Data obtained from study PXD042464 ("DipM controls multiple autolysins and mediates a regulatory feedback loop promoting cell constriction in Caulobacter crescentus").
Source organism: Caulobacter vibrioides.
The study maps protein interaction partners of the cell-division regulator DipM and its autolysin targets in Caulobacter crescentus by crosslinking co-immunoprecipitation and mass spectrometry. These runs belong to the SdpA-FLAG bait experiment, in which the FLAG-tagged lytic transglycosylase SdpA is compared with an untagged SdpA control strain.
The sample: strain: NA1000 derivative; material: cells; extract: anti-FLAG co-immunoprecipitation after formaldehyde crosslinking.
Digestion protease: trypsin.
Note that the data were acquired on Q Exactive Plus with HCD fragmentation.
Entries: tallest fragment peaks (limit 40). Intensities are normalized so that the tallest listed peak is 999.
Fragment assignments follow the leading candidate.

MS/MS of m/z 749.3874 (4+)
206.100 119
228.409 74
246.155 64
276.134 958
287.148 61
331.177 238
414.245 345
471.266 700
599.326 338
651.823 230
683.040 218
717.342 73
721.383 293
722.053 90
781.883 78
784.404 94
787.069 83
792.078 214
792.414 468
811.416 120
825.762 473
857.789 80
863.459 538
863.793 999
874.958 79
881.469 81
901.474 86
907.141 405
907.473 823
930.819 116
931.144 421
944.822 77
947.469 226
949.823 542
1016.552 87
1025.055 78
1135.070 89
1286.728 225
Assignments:
246.155 → y(2)+
414.245 → y(4)+
471.266 → y(5)+
599.326 → y(6)+
784.404 → y(8)+
947.469 → y(9)+
1286.728 → y(12)+
683.040 → y(18)+++
721.383 → y(19)+++
792.078 → y(21)+++
825.762 → y(22)+++
863.459 → y(23)+++
907.141 → y(24)+++
930.819 → y(25)+++
949.823 → y(26)+++
276.134 → b(3)+
792.414 → y(21)+++ iso1
863.793 → y(23)+++ iso1
907.473 → y(24)+++ iso1
Possible identities:
1. FGAMLTPDDYVRRADILLYGQQGPAAR (99%)
Modified residues: none | Elemental formula: C133H208N38O39S | Calculated mass: 2993.5182 Da | Share of listed intensity explained: 78% | Protein's organism: Caulobacter vibrioides | Order taken from the database: P7-D8, Y10-D15, G20-Q21, P24-A25, A26-R27